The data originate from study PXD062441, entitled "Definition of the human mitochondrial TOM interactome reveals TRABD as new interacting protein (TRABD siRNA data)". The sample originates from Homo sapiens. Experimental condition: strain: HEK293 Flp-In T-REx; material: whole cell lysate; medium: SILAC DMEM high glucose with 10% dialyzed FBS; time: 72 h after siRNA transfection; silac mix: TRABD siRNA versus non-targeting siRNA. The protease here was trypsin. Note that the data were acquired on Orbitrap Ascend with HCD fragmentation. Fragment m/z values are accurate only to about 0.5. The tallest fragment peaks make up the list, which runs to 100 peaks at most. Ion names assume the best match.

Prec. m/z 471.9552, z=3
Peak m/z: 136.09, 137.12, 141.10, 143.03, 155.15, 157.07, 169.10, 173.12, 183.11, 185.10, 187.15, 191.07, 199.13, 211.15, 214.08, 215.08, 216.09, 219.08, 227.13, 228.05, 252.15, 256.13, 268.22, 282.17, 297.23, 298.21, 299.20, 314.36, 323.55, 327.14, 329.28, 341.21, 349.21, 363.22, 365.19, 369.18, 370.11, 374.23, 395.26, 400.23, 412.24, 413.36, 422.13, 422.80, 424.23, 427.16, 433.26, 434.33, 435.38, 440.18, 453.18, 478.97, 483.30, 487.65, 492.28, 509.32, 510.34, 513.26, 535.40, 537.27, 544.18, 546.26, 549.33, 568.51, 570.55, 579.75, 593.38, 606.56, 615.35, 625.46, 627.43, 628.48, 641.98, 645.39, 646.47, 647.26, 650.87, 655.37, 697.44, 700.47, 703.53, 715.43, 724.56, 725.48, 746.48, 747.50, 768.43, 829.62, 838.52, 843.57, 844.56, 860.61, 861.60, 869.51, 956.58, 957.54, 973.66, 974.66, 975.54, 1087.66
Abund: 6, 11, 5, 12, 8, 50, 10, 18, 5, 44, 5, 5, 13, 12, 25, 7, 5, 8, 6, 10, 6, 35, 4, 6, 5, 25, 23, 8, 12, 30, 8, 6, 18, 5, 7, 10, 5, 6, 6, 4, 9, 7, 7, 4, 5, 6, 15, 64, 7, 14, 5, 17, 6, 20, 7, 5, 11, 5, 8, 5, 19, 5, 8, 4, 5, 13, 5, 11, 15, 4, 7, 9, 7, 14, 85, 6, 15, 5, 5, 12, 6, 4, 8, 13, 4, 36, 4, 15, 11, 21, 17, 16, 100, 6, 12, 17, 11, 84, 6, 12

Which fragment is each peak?
y1 +K[Label:13C(6)15N(2)] (155.15), y3 +LR[Label:13C(6)15N(4)] (434.33), y4 +D (549.33), y5 +P (646.47), y6 +T (747.50), y6 2+ (374.23), y7 +N (861.60), y8 +L (974.66), y9 +I (1087.66), y10 2+ +A (579.75), y11 2+ +A (615.35), y12 2+ +A (650.87), b2 +IA (185.10), b3 +A (256.13), b4 +A (327.14), b5 +I (440.18), b8 +LNT (768.43), b9 2+ +P (433.26), y1-H2O (137.12), y5-H2O (628.48), y8-H2O 2+ (478.97), y11-H2O 2+ (606.56), a2 (157.07), a3 (228.05), b6-H2O or y9-H2O 2+ (535.40), y3 M+1 (435.38), y8 M+1 (975.54)

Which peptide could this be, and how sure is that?
IAAAILNTPDLR[Label:13C(6)15N(4)]K[Label:13C(6)15N(2)]
ID confidence: 99%
Lower-ranked matches: none found

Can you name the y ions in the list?
y1, y3, y4, y5, y6, y7, y8, y9, y10, y11 and y12.

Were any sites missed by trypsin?
It has none.